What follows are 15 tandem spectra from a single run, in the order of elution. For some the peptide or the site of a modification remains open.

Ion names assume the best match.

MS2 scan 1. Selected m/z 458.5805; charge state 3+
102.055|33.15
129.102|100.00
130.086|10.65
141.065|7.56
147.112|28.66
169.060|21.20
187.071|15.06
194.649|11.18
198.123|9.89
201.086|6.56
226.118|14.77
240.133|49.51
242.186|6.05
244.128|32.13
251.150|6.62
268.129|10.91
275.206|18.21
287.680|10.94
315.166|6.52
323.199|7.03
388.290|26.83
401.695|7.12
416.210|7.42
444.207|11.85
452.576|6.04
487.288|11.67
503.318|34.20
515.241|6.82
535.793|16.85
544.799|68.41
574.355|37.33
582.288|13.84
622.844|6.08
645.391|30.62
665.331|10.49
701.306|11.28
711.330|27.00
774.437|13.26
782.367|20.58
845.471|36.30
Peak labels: 147.112 [y1], 275.206 [y2], 388.290 [y3], 194.649 [y3++], 503.318 [y4], 574.355 [y5], 287.680 [y5++], 645.391 [y6], 323.199 [y6++], 774.437 [y7], 845.471 [y8], 487.288 [y9++], 544.799 [y10++], 622.844 [y12++], 187.071 [b2], 129.102 [y1-H2O], 130.086 [y1-NH3], 535.793 [y10-H2O++], 169.060 [b2-H2O], 268.129 [b3-H2O], 582.288 [b6-H2O], 711.330 [b7-H2O], 782.367 [b8-H2O], 102.055 [a1], 452.576 [precursor-H2O+++], 201.086 [int(AE)], 242.186 [int(IK)], 244.128 [int(N[Deamidated]K)], 315.166 [int(N[Deamidated]KA)], 444.207 [int(N[Deamidated]KAE)]
Putative IDs:
1. EGVN[Deamidated]KAEAADIKK: very high
Calculated monoisotopic mass: 1372.7198 Da
Precursor error: -0.1 ppm

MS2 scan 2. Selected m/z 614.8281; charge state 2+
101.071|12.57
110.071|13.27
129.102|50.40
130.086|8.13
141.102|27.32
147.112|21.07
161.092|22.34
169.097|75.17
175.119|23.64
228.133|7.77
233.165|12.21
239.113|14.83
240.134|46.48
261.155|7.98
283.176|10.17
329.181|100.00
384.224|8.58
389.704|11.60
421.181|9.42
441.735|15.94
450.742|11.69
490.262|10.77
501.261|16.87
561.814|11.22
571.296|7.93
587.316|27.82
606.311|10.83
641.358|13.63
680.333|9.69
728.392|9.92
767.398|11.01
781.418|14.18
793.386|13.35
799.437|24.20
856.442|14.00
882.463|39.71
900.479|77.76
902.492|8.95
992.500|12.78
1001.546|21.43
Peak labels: 161.092 [y2], 329.181 [y4], 501.261 [y6], 384.224 [b3], 641.358 [b6], 728.392 [b7], 799.437 [b8], 900.479 [b9], 450.742 [b9++], 781.418 [b8-H2O], 882.463 [b9-H2O], 441.735 [b9-H2O++], 490.262 [b10-H2O++], 606.311 [precursor-NH3++], 141.102 [int(PA-CO)], 169.097 [int(PA)], 240.134 [int(PAA)], 283.176 [int(PK[Carbamidomethyl])]
Putative IDs:
1. TPK[Carbamidomethyl]SVASATPAAA: moderate

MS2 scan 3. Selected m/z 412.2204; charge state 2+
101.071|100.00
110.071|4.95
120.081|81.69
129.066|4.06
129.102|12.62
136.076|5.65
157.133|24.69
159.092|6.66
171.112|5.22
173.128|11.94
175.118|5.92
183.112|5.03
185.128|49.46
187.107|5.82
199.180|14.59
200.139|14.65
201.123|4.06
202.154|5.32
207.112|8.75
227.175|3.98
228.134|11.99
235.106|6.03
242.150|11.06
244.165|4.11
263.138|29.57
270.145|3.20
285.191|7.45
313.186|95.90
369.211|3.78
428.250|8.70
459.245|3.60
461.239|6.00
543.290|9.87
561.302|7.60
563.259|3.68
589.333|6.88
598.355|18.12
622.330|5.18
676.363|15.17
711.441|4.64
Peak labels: 263.138 [y2], 461.239 [y4], 589.333 [y5], 676.363 [y6], 235.106 [b2], 561.302 [b5], 543.290 [b5-H2O], 207.112 [a2], 313.186 [int(SKP)], 120.081 [imm(F)]
Putative IDs:
1. FSKPTPF: high
Calculated monoisotopic mass: 822.4276 Da
Precursor error: -1.6 ppm

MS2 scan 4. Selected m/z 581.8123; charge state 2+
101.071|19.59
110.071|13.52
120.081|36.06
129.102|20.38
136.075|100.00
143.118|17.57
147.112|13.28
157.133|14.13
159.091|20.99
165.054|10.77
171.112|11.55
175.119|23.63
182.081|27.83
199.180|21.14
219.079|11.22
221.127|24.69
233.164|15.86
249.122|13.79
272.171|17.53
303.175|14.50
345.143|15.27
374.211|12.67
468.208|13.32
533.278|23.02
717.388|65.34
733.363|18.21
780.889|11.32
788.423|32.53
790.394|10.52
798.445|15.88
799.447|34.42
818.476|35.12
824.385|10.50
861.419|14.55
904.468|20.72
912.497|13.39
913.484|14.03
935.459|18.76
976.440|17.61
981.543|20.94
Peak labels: 182.081 [y1], 345.143 [y2], 824.385 [y7], 818.476 [b8], 981.543 [b9], 136.075 [imm(Y)]
Putative IDs:
1. KPLPPPSTYY: moderate

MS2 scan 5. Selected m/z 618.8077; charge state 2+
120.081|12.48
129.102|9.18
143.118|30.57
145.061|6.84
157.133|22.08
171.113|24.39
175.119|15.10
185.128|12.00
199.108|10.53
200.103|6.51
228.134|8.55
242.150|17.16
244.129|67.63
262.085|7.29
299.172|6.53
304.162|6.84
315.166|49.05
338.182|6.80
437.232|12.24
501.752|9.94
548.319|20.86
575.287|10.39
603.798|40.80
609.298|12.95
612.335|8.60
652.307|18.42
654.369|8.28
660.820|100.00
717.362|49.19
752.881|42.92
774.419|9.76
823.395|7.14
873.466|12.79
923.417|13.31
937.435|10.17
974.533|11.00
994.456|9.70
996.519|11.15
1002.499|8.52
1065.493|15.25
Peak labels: 175.119 [y1], 823.395 [y7], 937.435 [y8], 200.103 [b2], 299.172 [b3], 609.298 [precursor-H2O++], 120.081 [imm(F)]
Putative IDs:
1. QAVNGEDFLSR as its M+1 isotope: low

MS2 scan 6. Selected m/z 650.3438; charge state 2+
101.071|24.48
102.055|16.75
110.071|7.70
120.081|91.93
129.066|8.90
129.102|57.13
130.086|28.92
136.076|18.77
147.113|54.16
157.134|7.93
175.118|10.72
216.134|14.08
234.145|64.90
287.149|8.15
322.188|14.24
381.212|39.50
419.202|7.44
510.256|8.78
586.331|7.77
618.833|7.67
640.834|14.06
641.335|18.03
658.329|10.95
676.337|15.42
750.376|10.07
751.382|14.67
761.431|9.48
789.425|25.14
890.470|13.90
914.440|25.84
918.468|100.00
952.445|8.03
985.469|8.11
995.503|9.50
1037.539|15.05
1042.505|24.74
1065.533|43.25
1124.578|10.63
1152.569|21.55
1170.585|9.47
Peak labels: 147.113 [y1], 234.145 [y2], 381.212 [y3], 510.256 [y4], 995.503 [y9], 419.202 [b3], 676.337 [b6], 789.425 [b7], 918.468 [b8], 1065.533 [b9], 1152.569 [b10], 129.102 [y1-H2O], 130.086 [y1-NH3], 216.134 [y2-H2O], 287.149 [b2-NH3], 658.329 [b6-H2O], 761.431 [a7], 890.470 [a8], 1037.539 [a9], 1124.578 [a10], 640.834 [precursor-H2O++], 102.055 [imm(E)], 120.081 [imm(F)], 641.335 [precursor-H2O++ M+1]
Putative IDs:
1. FRDLGSLEFSK as its M+1 isotope: very high
Calculated monoisotopic mass: 1297.6667 Da

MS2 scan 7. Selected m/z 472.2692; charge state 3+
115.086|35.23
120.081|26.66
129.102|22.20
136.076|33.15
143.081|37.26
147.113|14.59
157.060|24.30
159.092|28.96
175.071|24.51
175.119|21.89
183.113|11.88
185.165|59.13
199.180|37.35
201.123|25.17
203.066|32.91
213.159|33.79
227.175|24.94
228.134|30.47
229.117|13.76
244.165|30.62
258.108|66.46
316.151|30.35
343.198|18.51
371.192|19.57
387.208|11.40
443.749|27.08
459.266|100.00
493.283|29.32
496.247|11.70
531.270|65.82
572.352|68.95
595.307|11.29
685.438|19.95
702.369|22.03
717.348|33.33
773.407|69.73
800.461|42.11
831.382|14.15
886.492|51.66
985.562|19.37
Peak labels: 147.113 [y1], 702.369 [y7], 773.407 [y8], 387.208 [y8++], 886.492 [y9], 443.749 [y9++], 985.562 [y10], 493.283 [y10++], 203.066 [b2], 316.151 [b3], 129.102 [y1-H2O], 175.071 [a2]
Putative IDs:
1. SDLIVLAGRPGMGK as its M+1 isotope: very high
Calculated monoisotopic mass: 1412.7810 Da

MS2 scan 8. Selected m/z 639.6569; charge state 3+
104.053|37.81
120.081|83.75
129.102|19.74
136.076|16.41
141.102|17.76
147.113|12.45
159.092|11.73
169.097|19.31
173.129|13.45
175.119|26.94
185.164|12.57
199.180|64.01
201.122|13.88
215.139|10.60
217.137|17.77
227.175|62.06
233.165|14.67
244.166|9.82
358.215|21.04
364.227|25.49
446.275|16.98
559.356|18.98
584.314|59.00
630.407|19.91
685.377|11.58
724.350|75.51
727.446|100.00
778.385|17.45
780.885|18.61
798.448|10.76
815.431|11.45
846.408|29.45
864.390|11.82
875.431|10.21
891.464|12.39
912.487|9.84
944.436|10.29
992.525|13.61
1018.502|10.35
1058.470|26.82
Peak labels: 175.119 [y1], 446.275 [y4], 559.356 [y5], 727.446 [y7], 364.227 [y7++], 944.436 [b8], 1058.470 [b9], 104.053 [imm(M)], 120.081 [imm(F)]
Putative IDs:
1. FTLMHANENMPAITVAR as its M+1 isotope: high
Calculated monoisotopic mass: 1914.9444 Da

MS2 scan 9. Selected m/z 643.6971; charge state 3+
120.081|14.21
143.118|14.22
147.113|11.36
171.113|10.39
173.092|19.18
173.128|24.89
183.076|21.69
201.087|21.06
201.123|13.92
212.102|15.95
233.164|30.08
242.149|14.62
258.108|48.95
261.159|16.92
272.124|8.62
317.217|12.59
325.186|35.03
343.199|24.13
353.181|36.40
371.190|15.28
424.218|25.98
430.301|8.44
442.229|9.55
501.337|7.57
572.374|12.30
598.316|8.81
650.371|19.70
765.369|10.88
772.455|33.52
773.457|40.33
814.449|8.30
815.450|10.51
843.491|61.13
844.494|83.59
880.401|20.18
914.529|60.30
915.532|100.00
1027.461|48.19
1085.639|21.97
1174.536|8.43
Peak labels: 650.371 [y6], 814.449 [y15++], 201.123 [b2], 173.128 [a2]
Putative IDs:
1. SLVAETEHLALLPAHAVR as its M+2 isotope: very low
2. VAEAARM[Oxidation]LDLAQLLDRK: very low
The evidence is split between these peptides.

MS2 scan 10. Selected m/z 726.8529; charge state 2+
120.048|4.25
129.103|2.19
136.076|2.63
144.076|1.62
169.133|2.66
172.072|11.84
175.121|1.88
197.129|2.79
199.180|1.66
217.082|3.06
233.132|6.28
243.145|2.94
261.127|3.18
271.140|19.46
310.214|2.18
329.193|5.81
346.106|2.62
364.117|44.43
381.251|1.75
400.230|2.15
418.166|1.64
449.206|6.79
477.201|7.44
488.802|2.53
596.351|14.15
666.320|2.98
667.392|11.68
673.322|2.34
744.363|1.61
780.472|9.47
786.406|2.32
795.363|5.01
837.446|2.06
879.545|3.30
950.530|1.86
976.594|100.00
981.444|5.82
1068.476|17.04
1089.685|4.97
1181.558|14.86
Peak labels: 175.121 [y1], 666.320 [y5], 795.363 [y6], 981.444 [y7], 1068.476 [y8], 1181.558 [y9], 172.072 [b2], 271.140 [b3], 144.076 [a2], 243.145 [a3]
Putative IDs:
1. NGVISWEETFNR as its M+1 isotope: very high
Calculated monoisotopic mass: 1450.6841 Da

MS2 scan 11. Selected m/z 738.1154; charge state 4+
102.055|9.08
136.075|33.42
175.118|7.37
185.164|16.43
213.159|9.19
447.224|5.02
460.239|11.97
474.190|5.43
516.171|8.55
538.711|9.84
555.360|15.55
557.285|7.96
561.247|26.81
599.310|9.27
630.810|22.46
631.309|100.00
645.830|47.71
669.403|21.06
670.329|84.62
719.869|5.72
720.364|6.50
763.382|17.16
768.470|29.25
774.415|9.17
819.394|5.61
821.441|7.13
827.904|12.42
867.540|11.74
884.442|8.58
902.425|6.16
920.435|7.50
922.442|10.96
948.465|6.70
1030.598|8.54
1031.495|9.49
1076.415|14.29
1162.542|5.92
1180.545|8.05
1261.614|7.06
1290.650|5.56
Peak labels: 175.118 [y1], 557.285 [y10++], 670.329 [y12++], 447.224 [y12+++], 719.869 [y13++], 763.382 [y14++], 827.904 [y15++], 884.442 [y16++], 819.394 [b7], 920.435 [b8], 1180.545 [b10], 902.425 [b8-H2O], 1162.542 [b10-H2O], 102.055 [a1], 136.075 [imm(Y)]
Putative IDs:
1. EFGDKIETPYLESVPEGPDAERAIER as its M+2 isotope: high
Calculated monoisotopic mass: 2946.4247 Da

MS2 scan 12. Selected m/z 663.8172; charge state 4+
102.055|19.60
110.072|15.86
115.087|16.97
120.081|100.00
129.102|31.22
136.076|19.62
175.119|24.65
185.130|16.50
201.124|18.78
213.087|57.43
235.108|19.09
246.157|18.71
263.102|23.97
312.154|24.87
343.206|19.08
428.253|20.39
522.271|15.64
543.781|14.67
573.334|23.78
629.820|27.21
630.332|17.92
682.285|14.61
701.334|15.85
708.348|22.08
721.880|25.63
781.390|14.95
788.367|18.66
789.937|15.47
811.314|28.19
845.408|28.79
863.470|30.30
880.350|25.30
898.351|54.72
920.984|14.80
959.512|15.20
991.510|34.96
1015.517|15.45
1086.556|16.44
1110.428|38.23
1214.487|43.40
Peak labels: 175.119 [y1], 246.157 [y2], 522.271 [y4], 708.348 [y5], 845.408 [y6], 1015.517 [y8], 1086.556 [y9], 543.781 [y9++], 629.820 [y11++], 721.880 [y13++], 920.984 [y17++], 682.285 [b7], 811.314 [b8], 898.351 [b9], 1110.428 [b11], 880.350 [b9-H2O], 185.130 [int(LA)], 213.087 [int(PD)], 312.154 [int(PDV)], 102.055 [imm(E)], 110.072 [imm(H)], 120.081 [imm(F)]
Putative IDs:
1. GGHLDSDESPDVLATAAGLHWFEAR as its M+1 isotope: very high
Calculated monoisotopic mass: 2650.2412 Da

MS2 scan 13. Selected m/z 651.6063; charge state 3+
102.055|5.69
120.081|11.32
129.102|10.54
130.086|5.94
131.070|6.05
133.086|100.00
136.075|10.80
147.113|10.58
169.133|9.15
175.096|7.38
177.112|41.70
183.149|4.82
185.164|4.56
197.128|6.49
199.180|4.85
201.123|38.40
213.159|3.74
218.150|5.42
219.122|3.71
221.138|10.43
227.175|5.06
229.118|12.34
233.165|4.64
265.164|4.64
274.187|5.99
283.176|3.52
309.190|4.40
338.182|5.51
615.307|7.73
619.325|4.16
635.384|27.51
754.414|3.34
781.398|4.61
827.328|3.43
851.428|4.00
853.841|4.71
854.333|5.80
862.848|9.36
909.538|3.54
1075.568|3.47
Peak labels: 147.113 [y1], 218.150 [y2], 827.328 [y15++], 862.848 [y16++], 229.118 [b2], 129.102 [y1-H2O], 130.086 [y1-NH3], 853.841 [y16-H2O++], 854.333 [y16-NH3++], 201.123 [a2], 102.055 [imm(E)], 120.081 [imm(F)]
Putative IDs:
1. DLADELGC[Carbamidomethyl]GFFDGNSVAK plus a calcium ion in place of two protons (+37.947 Da), site not determined: low

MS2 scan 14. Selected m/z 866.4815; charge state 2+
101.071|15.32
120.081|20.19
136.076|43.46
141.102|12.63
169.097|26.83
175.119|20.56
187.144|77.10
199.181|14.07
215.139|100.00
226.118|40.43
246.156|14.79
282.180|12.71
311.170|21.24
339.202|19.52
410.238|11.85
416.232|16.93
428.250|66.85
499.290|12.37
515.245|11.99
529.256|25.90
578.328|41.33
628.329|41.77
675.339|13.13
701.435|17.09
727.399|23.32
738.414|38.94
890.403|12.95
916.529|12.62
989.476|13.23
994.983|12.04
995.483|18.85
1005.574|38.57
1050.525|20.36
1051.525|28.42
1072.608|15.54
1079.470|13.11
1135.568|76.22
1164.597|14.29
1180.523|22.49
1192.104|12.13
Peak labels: 428.250 [y4], 499.290 [y5], 738.414 [y8], 1005.574 [y11], 529.256 [b6], 628.329 [b7], 727.399 [b8], 410.238 [y4-H2O], 311.170 [int(PAAA)], 339.202 [int(PQL)], 101.071 [imm(Q)]
Putative IDs:
1. ALDSAAVVPAVPAAAPQLA: high
Calculated monoisotopic mass: 1730.9567 Da
Precursor error: -4.8 ppm

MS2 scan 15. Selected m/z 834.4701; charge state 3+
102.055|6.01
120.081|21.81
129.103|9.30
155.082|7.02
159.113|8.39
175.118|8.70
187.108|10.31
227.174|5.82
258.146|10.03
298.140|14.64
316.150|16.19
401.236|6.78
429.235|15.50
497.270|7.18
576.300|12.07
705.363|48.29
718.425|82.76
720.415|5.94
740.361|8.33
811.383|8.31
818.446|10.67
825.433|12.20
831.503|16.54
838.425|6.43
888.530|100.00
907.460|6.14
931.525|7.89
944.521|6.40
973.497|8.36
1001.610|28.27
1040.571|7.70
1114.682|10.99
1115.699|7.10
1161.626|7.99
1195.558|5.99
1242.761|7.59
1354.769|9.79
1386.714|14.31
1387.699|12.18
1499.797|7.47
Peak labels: 175.118 [y1], 718.425 [y6], 831.503 [y7], 888.530 [y8], 1001.610 [y9], 1114.682 [y10], 1242.761 [y12], 187.108 [b2], 316.150 [b3], 429.235 [b4], 576.300 [b5], 944.521 [b9], 1386.714 [b14], 1499.797 [b15], 1354.769 [y13-NH3], 298.140 [b3-H2O], 159.113 [a2], 401.236 [a4], 155.082 [int(GP)], 227.174 [int(LI)], 497.270 [int(PTIQG)], 102.055 [imm(E)], 120.081 [imm(F)]
Putative IDs:
1. VSEIFGPTIQGEGALIGLPTVFVR as its M+1 isotope: very high
Calculated monoisotopic mass: 2499.3737 Da

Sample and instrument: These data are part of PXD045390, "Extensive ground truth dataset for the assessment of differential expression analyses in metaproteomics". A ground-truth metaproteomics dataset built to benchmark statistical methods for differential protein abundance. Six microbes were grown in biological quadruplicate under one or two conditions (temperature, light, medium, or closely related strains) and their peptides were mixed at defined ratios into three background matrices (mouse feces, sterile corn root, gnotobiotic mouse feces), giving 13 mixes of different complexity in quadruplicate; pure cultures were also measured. The proteins underwent trypsin digestion. Acquired on Orbitrap Exploris 480 with HCD.